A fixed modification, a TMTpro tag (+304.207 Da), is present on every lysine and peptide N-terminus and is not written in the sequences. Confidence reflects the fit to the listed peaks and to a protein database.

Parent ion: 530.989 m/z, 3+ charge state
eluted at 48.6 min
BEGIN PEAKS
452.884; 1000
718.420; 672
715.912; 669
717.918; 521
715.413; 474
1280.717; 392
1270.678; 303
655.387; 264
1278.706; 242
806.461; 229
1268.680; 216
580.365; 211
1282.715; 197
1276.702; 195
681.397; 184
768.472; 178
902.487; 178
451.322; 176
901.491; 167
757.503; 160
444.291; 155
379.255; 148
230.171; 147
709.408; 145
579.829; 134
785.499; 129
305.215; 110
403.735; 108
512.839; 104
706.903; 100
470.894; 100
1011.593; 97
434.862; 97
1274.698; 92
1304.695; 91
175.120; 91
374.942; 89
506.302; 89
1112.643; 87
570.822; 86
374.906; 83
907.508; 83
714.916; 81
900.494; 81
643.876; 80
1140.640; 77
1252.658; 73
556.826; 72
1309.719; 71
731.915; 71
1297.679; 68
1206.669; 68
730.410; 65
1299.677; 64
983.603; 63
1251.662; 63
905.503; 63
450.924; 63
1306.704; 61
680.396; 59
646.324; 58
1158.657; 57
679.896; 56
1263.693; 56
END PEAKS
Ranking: {"RPGGLPEEK": 0.99}
Mods: only the fixed ones; Elemental formula: C58[13C]14H121N15[15N]4O20; Theoretical neutral mass: 1589.9386 Da; Backbone bonds with an ion: 4 of 8; Measured neutral mass: 1589.945 Da
Marked peaks: [(305.215, "cleaved tag"), (403.735, "y4(2+)"), (451.322, "y1"), (506.302, "b7(2+)"), (570.822, "b8(2+)"), (580.365, "y2"), (655.387, "b4-NH3"), (709.408, "y3"), (757.503, "a5"), (768.472, "b5-NH3"), (785.499, "b5"), (806.461, "y4"), (983.603, "a7"), (1011.593, "b7"), (1112.643, "a8"), (1140.640, "b8")]

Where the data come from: Sample species: Mus musculus. Hippocampal tissue fractions run on short gels, in-gel trypsin digestion, TMT18-plex labelling, pooled, basic pH RP fractionation, nano C18 90 min gradient LC-MS/MS on Orbitrap Exploris 480, data-dependent HCD. Enzyme: trypsin. Which instrument and fragmentation? Orbitrap Exploris 480 and HCD.